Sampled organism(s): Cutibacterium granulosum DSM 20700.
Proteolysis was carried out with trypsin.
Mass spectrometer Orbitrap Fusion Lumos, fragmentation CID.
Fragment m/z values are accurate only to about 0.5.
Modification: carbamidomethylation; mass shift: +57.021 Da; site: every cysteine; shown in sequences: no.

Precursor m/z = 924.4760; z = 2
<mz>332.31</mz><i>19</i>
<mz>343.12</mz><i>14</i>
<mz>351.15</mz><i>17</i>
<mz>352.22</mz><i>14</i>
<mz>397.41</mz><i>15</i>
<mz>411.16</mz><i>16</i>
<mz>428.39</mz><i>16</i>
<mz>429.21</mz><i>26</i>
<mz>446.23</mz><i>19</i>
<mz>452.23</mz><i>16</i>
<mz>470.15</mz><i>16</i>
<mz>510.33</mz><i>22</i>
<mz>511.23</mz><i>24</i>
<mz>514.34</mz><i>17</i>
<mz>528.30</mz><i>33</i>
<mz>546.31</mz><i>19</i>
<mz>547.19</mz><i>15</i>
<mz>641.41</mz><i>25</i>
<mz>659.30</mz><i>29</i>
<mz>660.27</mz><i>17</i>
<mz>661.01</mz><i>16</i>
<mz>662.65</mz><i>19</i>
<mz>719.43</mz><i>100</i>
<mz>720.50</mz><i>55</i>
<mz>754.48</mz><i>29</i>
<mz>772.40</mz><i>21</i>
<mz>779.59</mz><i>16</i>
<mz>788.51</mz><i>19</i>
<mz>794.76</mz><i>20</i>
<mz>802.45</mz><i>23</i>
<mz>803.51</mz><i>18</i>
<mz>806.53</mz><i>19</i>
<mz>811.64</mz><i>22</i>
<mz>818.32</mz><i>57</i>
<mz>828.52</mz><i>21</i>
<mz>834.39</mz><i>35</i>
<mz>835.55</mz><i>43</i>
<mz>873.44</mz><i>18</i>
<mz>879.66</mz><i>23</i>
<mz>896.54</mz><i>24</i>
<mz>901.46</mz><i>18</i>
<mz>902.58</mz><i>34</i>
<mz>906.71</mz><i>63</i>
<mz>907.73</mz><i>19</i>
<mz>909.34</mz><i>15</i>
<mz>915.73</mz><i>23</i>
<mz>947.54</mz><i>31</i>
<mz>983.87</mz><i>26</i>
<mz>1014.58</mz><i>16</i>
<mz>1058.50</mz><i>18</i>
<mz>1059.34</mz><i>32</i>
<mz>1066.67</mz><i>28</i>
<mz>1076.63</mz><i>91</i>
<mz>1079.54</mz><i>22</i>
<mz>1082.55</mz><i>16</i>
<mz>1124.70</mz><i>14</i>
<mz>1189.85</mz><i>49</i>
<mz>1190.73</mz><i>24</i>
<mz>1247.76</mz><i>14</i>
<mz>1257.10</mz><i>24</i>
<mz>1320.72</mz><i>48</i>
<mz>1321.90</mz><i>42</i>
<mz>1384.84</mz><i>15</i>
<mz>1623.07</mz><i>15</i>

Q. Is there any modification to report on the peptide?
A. None to report.

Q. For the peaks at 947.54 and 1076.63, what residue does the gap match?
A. The residue mass of glutamate (E) is 129.04, which matches the gap of 129.09.

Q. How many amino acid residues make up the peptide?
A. It contains 17 residues.

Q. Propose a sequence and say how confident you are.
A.
* IIDSVMIELDGTDNKGK | 0.99

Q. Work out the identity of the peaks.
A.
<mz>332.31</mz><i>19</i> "y3"
<mz>343.12</mz><i>14</i> "?"
<mz>351.15</mz><i>17</i> "?"
<mz>352.22</mz><i>14</i> "?"
<mz>397.41</mz><i>15</i> "?"
<mz>411.16</mz><i>16</i> "b4-H2O"
<mz>428.39</mz><i>16</i> "y4-H2O"
<mz>429.21</mz><i>26</i> "b4"
<mz>446.23</mz><i>19</i> "y4"
<mz>452.23</mz><i>16</i> "?"
<mz>470.15</mz><i>16</i> "?"
<mz>510.33</mz><i>22</i> "b5-H2O"
<mz>511.23</mz><i>24</i> "?"
<mz>514.34</mz><i>17</i> "?"
<mz>528.30</mz><i>33</i> "b5"
<mz>546.31</mz><i>19</i> "?"
<mz>547.19</mz><i>15</i> "?"
<mz>641.41</mz><i>25</i> "b6-H2O"
<mz>659.30</mz><i>29</i> "b6"
<mz>660.27</mz><i>17</i> "?"
<mz>661.01</mz><i>16</i> "y12^2"
<mz>662.65</mz><i>19</i> "?"
<mz>719.43</mz><i>100</i> "y7"
<mz>720.50</mz><i>55</i> "y7 isotope"
<mz>754.48</mz><i>29</i> "b7-H2O"
<mz>772.40</mz><i>21</i> "b7"
<mz>779.59</mz><i>16</i> "?"
<mz>788.51</mz><i>19</i> "?"
<mz>794.76</mz><i>20</i> "?"
<mz>802.45</mz><i>23</i> "?"
<mz>803.51</mz><i>18</i> "?"
<mz>806.53</mz><i>19</i> "?"
<mz>811.64</mz><i>22</i> "y15^2"
<mz>818.32</mz><i>57</i> "?"
<mz>828.52</mz><i>21</i> "?"
<mz>834.39</mz><i>35</i> "y8"
<mz>835.55</mz><i>43</i> "?"
<mz>873.44</mz><i>18</i> "?"
<mz>879.66</mz><i>23</i> "?"
<mz>896.54</mz><i>24</i> "?"
<mz>901.46</mz><i>18</i> "b8"
<mz>902.58</mz><i>34</i> "?"
<mz>906.71</mz><i>63</i> "?"
<mz>907.73</mz><i>19</i> "?"
<mz>909.34</mz><i>15</i> "?"
<mz>915.73</mz><i>23</i> "precursor-H2O^2"
<mz>947.54</mz><i>31</i> "y9"
<mz>983.87</mz><i>26</i> "?"
<mz>1014.58</mz><i>16</i> "b9"
<mz>1058.50</mz><i>18</i> "y10-H2O"
<mz>1059.34</mz><i>32</i> "?"
<mz>1066.67</mz><i>28</i> "?"
<mz>1076.63</mz><i>91</i> "y10"
<mz>1079.54</mz><i>22</i> "?"
<mz>1082.55</mz><i>16</i> "?"
<mz>1124.70</mz><i>14</i> "?"
<mz>1189.85</mz><i>49</i> "y11"
<mz>1190.73</mz><i>24</i> "y11 isotope"
<mz>1247.76</mz><i>14</i> "?"
<mz>1257.10</mz><i>24</i> "?"
<mz>1320.72</mz><i>48</i> "y12"
<mz>1321.90</mz><i>42</i> "y12 isotope"
<mz>1384.84</mz><i>15</i> "b13-H2O"
<mz>1623.07</mz><i>15</i> "?"

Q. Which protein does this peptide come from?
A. Enolase (eno, U1F899), residues 89 to 105.

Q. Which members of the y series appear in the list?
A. y3, y4, y7, y8, y9, y10, y11, y12 and y15.

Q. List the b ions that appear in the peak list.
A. b4, b5, b6, b7, b8 and b9.